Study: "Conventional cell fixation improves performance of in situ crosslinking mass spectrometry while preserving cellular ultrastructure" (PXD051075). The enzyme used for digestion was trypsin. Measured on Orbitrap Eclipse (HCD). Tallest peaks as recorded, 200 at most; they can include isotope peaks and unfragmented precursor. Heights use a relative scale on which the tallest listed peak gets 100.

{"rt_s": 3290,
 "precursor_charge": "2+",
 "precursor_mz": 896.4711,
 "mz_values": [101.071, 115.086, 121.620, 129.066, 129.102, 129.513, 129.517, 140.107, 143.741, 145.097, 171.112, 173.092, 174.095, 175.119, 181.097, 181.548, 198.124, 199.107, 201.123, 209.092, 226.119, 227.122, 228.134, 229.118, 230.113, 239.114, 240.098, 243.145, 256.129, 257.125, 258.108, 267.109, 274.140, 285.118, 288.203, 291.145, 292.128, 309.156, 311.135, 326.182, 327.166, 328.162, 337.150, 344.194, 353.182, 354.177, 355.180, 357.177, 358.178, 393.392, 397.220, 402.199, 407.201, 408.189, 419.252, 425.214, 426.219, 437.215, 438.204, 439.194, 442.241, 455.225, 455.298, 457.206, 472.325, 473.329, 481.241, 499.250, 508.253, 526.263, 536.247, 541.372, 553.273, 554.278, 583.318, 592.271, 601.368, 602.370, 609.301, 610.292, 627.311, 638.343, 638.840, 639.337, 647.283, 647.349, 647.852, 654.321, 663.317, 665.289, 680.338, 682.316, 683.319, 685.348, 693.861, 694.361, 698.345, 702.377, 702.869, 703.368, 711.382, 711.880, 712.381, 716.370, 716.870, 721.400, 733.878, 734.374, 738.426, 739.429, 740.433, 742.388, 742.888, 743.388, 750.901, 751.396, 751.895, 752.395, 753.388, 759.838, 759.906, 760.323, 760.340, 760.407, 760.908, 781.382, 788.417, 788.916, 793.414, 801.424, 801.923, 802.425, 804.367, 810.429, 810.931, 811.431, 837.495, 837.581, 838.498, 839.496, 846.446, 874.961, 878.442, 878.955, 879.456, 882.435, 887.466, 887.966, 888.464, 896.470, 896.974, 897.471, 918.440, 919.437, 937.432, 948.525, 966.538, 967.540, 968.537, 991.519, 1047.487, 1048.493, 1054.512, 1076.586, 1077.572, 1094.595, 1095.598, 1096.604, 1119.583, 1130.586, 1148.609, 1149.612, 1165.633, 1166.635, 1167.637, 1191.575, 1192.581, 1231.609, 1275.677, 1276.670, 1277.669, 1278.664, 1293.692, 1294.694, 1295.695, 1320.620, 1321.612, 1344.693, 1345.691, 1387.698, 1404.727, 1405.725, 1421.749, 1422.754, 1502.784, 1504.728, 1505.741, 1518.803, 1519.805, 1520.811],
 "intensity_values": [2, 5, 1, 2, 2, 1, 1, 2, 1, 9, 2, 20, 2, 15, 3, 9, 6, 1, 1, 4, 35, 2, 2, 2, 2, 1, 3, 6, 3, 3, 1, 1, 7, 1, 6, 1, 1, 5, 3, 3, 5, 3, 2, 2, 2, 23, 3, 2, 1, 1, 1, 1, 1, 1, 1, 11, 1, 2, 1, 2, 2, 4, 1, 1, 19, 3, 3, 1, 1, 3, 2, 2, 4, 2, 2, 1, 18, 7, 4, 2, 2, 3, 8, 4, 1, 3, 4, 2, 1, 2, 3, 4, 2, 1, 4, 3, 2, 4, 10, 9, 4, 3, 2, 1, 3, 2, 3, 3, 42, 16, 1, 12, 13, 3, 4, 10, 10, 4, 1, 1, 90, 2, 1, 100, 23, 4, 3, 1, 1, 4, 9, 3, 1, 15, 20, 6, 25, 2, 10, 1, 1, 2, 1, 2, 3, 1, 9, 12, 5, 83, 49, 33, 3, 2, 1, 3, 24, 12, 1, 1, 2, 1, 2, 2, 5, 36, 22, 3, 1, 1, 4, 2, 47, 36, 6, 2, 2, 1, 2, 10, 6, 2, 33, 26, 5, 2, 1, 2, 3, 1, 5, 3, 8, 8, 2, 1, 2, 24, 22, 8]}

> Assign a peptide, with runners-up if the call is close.
1. TATPQQAQEVHEK(prop)LR [fairly confident, 90%]

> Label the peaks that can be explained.
175.119 y1
288.203 y2
472.325 y3
601.368 y4
738.426 y5
837.495 y6
966.538 y7
1094.595 y8
1165.633 y9
583.318 y9++
1293.692 y10
647.349 y10++
1421.749 y11
711.382 y11++
1518.803 y12
759.906 y12++
810.429 y13++
173.092 b2
274.140 b3
499.250 b5
627.311 b6
698.345 b7
1054.512 b10
1191.575 b11
1320.620 b12
1504.728 b13
455.298 y3-NH3
721.400 y5-NH3
948.525 y7-H2O
1076.586 y8-H2O
1077.572 y8-NH3
1148.609 y9-NH3
1275.677 y10-H2O
1276.670 y10-NH3
638.343 y10-H2O++
638.840 y10-NH3++
1404.727 y11-NH3
702.377 y11-H2O++
702.869 y11-NH3++
750.901 y12-H2O++
751.396 y12-NH3++
801.424 y13-H2O++
801.923 y13-NH3++
256.129 b3-H2O
353.182 b4-H2O
481.241 b5-H2O
609.301 b6-H2O
680.338 b7-H2O
937.432 b9-H2O
145.097 a2
887.466 p-H2O++
887.966 p-NH3++
896.470 p++
171.112 TP-CO internal
181.097 TP-H2O internal
198.124 PQ-CO internal
199.107 TP internal
201.123 EV-CO internal
226.119 PQ internal
229.118 EV internal
230.113 QE-CO internal
239.114 HE-CO internal
240.098 QE-H2O internal
257.125 QQ internal
258.108 QE internal
267.109 HE internal
309.156 TPQ-H2O internal
327.166 TPQ internal
328.162 QQA internal
354.177 PQQ internal
357.177 QEV internal
425.214 PQQA internal
455.225 TPQQ internal
457.206 QAQE internal
553.273 PQQAQ internal
682.316 PQQAQE internal
101.071 Imm-Q
174.095 b2 iso1
227.122 PQ internal iso1
355.180 PQQ internal iso1
426.219 PQQA internal iso1
473.329 y3 iso1
554.278 PQQAQ internal iso1
602.370 y4 iso1
639.337 y10-NH3++ iso1
647.852 y10++ iso1
683.319 PQQAQE internal iso1
703.368 y11-NH3++ iso1
711.880 y11++ iso1
712.381 y11++ iso2
739.429 y5 iso1
740.433 y5 iso2
751.895 y12-NH3++ iso1
752.395 y12-NH3++ iso2
760.407 y12++ iso1
760.908 y12++ iso2
802.425 y13-NH3++ iso1
810.931 y13++ iso1
811.431 y13++ iso2
838.498 y6 iso1
839.496 y6 iso2
888.464 p-NH3++ iso1
896.974 p++ iso1
897.471 p++ iso2
967.540 y7 iso1
968.537 y7 iso2
1095.598 y8 iso1
1096.604 y8 iso2
1149.612 y9-NH3 iso1
1166.635 y9 iso1
1167.637 y9 iso2
1192.581 b11 iso1
1277.669 y10-NH3 iso1
1278.664 y10-NH3 iso2
1294.694 y10 iso1
1295.695 y10 iso2
1321.612 b12 iso1
1405.725 y11-NH3 iso1
1422.754 y11 iso1
1505.741 b13 iso1
1519.805 y12 iso1
1520.811 y12 iso2

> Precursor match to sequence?
m/z calculated: 896.4710. Resulting error: +0.1 ppm.